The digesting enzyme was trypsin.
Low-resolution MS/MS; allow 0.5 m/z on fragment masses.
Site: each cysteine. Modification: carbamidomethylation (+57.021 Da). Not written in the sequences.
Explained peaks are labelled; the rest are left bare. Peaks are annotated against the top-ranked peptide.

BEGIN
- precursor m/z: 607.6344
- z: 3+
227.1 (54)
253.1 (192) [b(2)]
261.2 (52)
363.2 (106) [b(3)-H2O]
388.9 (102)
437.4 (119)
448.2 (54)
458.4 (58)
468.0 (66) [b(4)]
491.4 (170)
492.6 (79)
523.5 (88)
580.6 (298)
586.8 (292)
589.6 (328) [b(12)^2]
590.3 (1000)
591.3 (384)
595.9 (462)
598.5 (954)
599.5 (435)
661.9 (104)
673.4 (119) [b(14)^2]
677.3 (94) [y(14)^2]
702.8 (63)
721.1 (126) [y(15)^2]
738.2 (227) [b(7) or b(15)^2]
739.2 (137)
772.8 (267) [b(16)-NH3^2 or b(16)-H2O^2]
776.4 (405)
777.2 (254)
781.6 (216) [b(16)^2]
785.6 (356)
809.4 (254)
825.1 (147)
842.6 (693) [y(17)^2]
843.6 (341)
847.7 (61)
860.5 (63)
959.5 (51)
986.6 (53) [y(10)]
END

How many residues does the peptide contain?
Peptide length = 18 residues.

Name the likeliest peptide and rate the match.
HDQSGRGPPTGSPAESIK, probability 99%

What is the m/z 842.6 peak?
The m/z 842.6 peak is y(17)^2, meaning the last 17 residues (DQSGRGPPTGSPAESIK), charge 2+.

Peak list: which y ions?
y10, y14, y15 and y17.

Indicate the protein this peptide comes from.
Ataxin-7 (ATXN7, O15265), residues 772 to 789.